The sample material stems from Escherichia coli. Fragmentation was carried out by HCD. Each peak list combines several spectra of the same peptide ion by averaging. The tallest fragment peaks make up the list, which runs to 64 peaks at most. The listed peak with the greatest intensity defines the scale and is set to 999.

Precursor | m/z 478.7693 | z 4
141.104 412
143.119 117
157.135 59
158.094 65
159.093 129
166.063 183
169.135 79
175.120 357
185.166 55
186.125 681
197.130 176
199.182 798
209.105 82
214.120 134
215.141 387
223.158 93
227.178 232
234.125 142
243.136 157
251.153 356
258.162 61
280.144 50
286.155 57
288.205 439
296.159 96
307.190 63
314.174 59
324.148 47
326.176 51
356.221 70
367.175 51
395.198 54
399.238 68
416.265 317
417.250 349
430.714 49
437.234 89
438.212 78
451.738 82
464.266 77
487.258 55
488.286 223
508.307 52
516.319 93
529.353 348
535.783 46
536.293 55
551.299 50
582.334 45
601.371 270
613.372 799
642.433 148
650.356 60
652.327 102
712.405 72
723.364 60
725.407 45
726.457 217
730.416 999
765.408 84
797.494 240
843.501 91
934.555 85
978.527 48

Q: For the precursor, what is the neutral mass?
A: 1911.048 Da, calculated as (m/z − 1.00728) × 4.

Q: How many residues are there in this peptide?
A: 17 residues.

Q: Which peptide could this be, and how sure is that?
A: (cam)-GVIHWVSAAHALPVEIR (good)

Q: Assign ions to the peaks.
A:
- 613.372: y5
- 186.125: a2
- 288.205: y2
- 175.120: y1
- 417.250: y3
- 797.494: y7
- 726.457: y6
- 214.120: b2
- 159.093: imm(W)
- 516.319: y4
- 437.234: int. IHW
- 934.555: y8
- 464.266: b4
- 399.238: y3-H2O
- 158.094: y1-NH3
- 307.190: y5++
- 326.176: int. PVE
- 367.175: int. SAAH
- 280.144: int. AAH
- 978.527: b9
- 582.334: y11++

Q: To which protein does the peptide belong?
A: Glutamine--tRNA ligase (glnS, P00962), residues 455 to 471.

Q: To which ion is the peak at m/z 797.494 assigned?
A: The peak at m/z 797.494 is assigned to y7, which represents the last 7 residues (ALPVEIR), charge 1+.